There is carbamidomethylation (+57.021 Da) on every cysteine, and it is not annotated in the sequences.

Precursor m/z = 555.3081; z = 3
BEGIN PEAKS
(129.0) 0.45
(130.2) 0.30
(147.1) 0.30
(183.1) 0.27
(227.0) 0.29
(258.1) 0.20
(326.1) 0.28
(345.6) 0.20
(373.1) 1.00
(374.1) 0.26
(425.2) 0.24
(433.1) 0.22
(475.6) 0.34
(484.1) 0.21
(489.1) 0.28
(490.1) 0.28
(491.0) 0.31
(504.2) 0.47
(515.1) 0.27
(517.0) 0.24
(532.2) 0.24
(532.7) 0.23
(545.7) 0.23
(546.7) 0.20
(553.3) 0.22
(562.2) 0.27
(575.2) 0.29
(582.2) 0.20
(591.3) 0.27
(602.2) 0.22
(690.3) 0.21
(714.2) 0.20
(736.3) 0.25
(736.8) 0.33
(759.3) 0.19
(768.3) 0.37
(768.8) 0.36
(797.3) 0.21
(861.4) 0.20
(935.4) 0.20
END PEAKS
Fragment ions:
129.0: y1-H2O
147.1: y1
258.1: y2-H2O
373.1: y3
374.1: y3 iso1
475.6: b8++
484.1: y4-H2O
532.2: b9++
553.3: b5
582.2: b10++
690.3: b6
714.2: y6
759.3: b13++ or y13-H2O++
768.3: y13++
861.4: y7
Peptide candidates:
  KPLDVHLM(+15.99)IVEPEK - almost certain, 99%
Modifications: oxidation on M8; Molecular formula: C75H126N18O22S; Bonds covered: 9 of 13; Source protein: Ribulose-phosphate 3-epimerase (rpe, Q111M3); Position in protein: 67-80; Protein's organism: Trichodesmium erythraeum; Neutral mass: 1662.902 Da

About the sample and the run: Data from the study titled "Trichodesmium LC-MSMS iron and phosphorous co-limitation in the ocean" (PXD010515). This one is from Trichodesmium erythraeum IMS101. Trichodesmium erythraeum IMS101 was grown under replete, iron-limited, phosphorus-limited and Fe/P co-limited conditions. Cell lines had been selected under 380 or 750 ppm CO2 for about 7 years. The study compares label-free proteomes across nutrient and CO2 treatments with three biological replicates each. The sample: strain: IMS101. The digestion used trypsin. For these measurements the instrument was Orbitrap Fusion. Expect fragment mass errors of up to 0.5 m/z.